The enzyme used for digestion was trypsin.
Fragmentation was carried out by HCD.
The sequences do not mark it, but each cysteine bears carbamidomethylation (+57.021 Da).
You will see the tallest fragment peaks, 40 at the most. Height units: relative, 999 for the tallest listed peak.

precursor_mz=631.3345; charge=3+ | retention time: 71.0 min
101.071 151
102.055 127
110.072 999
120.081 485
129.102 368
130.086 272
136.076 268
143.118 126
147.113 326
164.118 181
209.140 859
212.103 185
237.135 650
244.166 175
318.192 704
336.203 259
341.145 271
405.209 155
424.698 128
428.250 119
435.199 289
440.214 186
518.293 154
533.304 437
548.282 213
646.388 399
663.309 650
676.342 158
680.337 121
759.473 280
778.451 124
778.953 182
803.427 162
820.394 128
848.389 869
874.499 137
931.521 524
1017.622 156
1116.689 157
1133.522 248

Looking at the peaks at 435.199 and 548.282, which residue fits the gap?
A difference of 113.083 is observed; it matches leucine or isoleucine (L/I), residue mass 113.084.

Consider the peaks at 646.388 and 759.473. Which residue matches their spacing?
The residue matching the gap of 113.085 is leucine or isoleucine (L/I), residue mass 113.084.

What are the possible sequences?
- RYDLDQGLGDLLTERK	99%

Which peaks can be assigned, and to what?
101.071 = immonium Q; 102.055 = immonium E; 129.102 = y1-H2O; 130.086 = y1-NH3; 136.076 = immonium Y; 147.113 = y1; 424.698 = b7^2; 435.199 = b3; 533.304 = y4; 548.282 = b4; 646.388 = y5; 663.309 = b5; 759.473 = y6; 820.394 = a7; 848.389 = b7; 874.499 = y7; 931.521 = y8; 1133.522 = b10

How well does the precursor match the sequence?
Theory gives m/z 631.3339; the error is then +0.9 ppm.

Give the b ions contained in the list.
b3, b4, b5, b7 and b10.

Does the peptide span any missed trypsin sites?
Yes, 2; the enzyme did not cut after R1 and R15.

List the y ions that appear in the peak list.
y1, y4, y5, y6, y7 and y8.